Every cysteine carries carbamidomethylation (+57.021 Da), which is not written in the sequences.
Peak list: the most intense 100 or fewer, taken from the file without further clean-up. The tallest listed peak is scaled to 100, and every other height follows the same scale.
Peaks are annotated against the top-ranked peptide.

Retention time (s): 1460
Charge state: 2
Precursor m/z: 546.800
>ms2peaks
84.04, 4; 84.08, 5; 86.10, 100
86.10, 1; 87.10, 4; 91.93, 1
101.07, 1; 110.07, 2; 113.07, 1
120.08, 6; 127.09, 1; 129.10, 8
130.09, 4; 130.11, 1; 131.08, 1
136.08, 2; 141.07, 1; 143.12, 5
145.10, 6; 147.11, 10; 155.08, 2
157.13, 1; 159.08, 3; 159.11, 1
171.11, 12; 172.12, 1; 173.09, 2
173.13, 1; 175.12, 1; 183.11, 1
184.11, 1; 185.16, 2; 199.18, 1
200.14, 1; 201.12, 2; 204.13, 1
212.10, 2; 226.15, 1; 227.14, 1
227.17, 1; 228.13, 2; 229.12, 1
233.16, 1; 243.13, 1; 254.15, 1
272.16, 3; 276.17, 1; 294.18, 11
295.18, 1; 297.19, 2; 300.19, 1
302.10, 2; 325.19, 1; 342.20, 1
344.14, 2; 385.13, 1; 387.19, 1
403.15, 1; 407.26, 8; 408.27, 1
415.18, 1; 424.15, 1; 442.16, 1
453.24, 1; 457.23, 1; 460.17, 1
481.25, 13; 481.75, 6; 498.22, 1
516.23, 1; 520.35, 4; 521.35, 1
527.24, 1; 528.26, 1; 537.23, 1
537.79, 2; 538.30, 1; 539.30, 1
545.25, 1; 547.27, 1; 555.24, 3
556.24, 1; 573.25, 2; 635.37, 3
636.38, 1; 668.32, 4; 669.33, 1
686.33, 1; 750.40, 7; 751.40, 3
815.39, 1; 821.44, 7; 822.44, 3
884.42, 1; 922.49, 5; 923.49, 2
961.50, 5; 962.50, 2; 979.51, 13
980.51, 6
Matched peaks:
147.11 y1 +K
294.18 y2 +F
407.26 y3 +L
520.35 y4 +I
635.37 y5 +D
750.40 y6 +D
821.44 y7 +A
922.49 y8 +T
979.51 y9 +G
171.11 b2 +IG
272.16 b3 +T
573.25 b6 +ADD
686.33 b7 +I
129.10 y1-H2O
130.09 y1-NH3
276.17 y2-H2O
961.50 y9-H2O
481.25 y9-H2O(2+)
254.15 b3-H2O
325.19 b4-H2O
555.24 b6-H2O
668.32 b7-H2O
143.12 a2
545.25 a6
537.79 p-H2O(2+)
131.08 internal GT-CO
141.07 internal GT-H2O
145.10 internal TA-CO
155.08 internal TA-H2O
159.08 internal GT
173.09 internal TA
199.18 internal IL-CO
201.12 internal DI-CO
227.17 internal IL
229.12 internal DI
302.10 internal ADD
342.20 internal DIL
344.14 internal DDI
403.15 internal TADD
415.18 internal ADDI
457.23 internal DDIL
84.08 imm(K-NH3)
86.10 imm(L/I)
120.08 imm(F)
87.10 imm(L/I) 13C
130.11 y1-H2O 13C
172.12 b2 13C
295.18 y2 13C
408.27 y3 13C
481.75 y9-H2O(2+) 13C
521.35 y4 13C
538.30 p-H2O(2+) 13C
556.24 b6-H2O 13C
636.38 y5 13C
669.33 b7-H2O 13C
751.40 y6 13C
822.44 y7 13C
923.49 y8 13C
962.50 y9-H2O 13C
980.51 y9 13C
Assignment: IGTADDILFK
How sure: secure
Not ruled out: nothing close
Formula: C50H81N11O16 | Theoretical neutral mass: 1091.5863 Da | Matched intensity: 87% | Bond coverage: 9 of 9 | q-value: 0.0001 | Source protein: Stage 0 sporulation protein A homolog (Cthe_0725, A3DDD1) | Protein positions: 362-371 | Observed mass: 1091.585 Da

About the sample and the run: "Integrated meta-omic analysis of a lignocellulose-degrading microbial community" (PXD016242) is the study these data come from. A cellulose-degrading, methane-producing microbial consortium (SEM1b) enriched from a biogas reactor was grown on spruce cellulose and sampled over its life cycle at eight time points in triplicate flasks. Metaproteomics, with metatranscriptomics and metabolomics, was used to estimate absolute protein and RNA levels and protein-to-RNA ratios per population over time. Sample conditions: organism: SEM1b microbial consortium (Ruminiclostridium thermocellum, Coprothermobacter proteolyticus, Methanothermobacter thermautotrophicus and others); material: cells from culture; medium: spruce cellulose medium; time: 18 h. Digestion was done with trypsin. For these measurements the instrument was Q Exactive and fragmentation was done by HCD.